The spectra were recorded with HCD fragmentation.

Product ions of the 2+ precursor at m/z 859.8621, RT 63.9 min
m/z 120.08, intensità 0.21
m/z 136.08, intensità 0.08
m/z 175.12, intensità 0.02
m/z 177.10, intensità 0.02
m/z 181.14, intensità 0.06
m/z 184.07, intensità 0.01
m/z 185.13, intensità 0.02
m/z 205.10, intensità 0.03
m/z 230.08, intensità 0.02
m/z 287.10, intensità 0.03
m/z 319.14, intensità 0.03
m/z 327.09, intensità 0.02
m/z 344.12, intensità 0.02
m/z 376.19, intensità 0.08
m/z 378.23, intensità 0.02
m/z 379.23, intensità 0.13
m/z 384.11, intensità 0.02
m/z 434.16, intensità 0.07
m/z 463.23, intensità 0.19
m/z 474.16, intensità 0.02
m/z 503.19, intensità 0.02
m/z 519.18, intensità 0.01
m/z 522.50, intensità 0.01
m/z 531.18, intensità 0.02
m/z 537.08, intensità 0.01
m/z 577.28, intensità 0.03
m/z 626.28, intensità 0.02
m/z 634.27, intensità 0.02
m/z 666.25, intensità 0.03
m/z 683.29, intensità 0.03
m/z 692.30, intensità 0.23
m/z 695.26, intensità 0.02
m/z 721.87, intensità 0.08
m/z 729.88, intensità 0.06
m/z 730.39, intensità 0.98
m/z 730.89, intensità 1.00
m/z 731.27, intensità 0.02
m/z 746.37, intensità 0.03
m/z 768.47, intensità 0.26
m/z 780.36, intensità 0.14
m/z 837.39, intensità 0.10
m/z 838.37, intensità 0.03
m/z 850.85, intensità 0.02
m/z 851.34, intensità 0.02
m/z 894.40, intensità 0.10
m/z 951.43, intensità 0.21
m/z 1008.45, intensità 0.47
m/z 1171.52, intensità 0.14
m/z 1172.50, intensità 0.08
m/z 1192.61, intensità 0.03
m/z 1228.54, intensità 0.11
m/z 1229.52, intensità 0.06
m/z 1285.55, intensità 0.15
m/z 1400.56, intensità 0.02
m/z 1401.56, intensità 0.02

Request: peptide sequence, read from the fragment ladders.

A precursor at m/z 859.8621 with charge 2+ means a neutral mass of 1717.710 Da.

y series from the C-terminal end, starting value H2O + H+ (19.018):
y1 175.12: +156.10 = R
y(n) 376.19: +201.07 = a gap consistent with N + S
y(n) 463.23: +87.04 = S
y(n) 626.28: +163.05 = Y
y(n) 780.36: +154.08 = a gap consistent with G + P
y(n) 837.39: +57.03 = G
y(n) 894.40: +57.01 = G
y(n) 951.43: +57.03 = G
y(n) 1008.45: +57.02 = G
y(n) 1171.52: +163.07 = Y
y(n) 1228.54: +57.02 = G
y(n) 1285.55: +57.01 = G
Last y ion to MH+: 433.17 = a stretch of undetermined residues

b ions, from the N-terminus, starting at a proton (1.007):
b2 205.10: +204.09 = a gap consistent with F + G
b3 319.14: +114.04 = N
b4 434.16: +115.02 = D

Together the steps give <gap 204.09>NDGGYGGGG<gap 154.08>YS<gap 201.07>R, with each open stretch written as its mass.

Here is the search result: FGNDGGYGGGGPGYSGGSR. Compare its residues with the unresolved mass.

FG accounts for the 204.09 gap (calc. 204.090).
PG accounts for the 154.08 gap (calc. 154.074).
GGS accounts for the 201.07 gap (calc. 201.075).
Calculated mass 1717.708 Da; observed 1717.710 Da.

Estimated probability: 0.99
Ion assignments: F immonium at 120.08, Y immonium at 136.08, y1 at 175.12, a2 at 177.10, b2 at 205.10, internal ND at 230.08, internal GND at 287.10, b3 at 319.14, internal GNDG at 344.12, y4 at 376.19, b4 at 434.16, y5 at 463.23, b5-NH3 at 474.16, b6-NH3 at 531.18, y6 at 626.28, y15-H2O^2 at 634.27, y8 at 780.36, y9 at 837.39, precursor-H2O^2 at 850.85, precursor-NH3^2 at 851.34, y10 at 894.40, y11 at 951.43, y12 at 1008.45, y13 at 1171.52, y14 at 1228.54, y15 at 1285.55, b16 at 1400.56, b16+i at 1401.56